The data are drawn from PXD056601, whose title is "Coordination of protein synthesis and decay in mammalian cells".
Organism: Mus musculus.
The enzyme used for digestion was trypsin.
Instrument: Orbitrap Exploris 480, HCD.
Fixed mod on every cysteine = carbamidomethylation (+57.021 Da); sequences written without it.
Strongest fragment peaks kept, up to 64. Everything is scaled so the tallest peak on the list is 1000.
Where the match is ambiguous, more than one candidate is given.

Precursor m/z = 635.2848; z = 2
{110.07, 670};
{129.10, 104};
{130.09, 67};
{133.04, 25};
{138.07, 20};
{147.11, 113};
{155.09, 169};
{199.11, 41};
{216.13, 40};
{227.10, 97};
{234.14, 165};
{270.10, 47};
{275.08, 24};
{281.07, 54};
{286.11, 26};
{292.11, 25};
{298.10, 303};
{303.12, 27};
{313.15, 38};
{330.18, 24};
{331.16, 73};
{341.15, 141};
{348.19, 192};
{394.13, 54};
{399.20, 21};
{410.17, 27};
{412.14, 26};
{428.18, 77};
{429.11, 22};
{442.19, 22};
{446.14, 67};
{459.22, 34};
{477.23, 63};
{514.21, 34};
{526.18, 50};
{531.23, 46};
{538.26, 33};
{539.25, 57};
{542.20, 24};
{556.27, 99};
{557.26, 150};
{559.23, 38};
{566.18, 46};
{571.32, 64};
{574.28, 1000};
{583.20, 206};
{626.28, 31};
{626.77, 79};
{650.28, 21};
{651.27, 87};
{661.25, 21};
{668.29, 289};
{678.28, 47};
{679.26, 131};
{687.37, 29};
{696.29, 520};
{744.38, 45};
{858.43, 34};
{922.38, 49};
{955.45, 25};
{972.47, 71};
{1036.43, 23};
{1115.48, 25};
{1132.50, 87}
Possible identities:
- HCNNGIPENSK [0.99]
Chemical formula: C50H80N18O19S
Precursor error: -1.4 ppm
Order not fixed by the main ion series: none
Explained peaks: 574.28 y5 | 110.07 imm H | 696.29 b6 | 298.10 b2 | 668.29 a6 | 583.20 b5 | 348.19 y3 | 234.14 y2 | 557.26 y5-NH3 | 341.15 internal PEN | 679.26 b6-NH3 | 147.11 y1 | 129.10 y1-H2O | 556.27 y5-H2O | 227.10 internal PE | 1132.50 y10 | 626.77 precursor-NH3++ | 428.18 internal PENS | 331.16 y3-NH3 | 972.47 y9 | 130.09 y1-NH3 | 477.23 y4 | 394.13 b3-H2O | 526.18 b4 | 922.38 b8 | 270.10 a2 | 678.28 b6-H2O | 566.18 b5-NH3 | 744.38 y7 | 199.11 internal PE-CO | 216.13 y2-H2O | 858.43 y8 | 459.22 y4-H2O | 626.28 precursor-H2O++ | 687.37 y6 | 412.14 b3 | 1115.48 y10-NH3 | 292.11 b5++ | 133.04 imm C(cam) | 955.45 y9-NH3 | 330.18 y3-H2O | 275.08 internal CN | 1036.43 b9 | 399.20 internal NNGI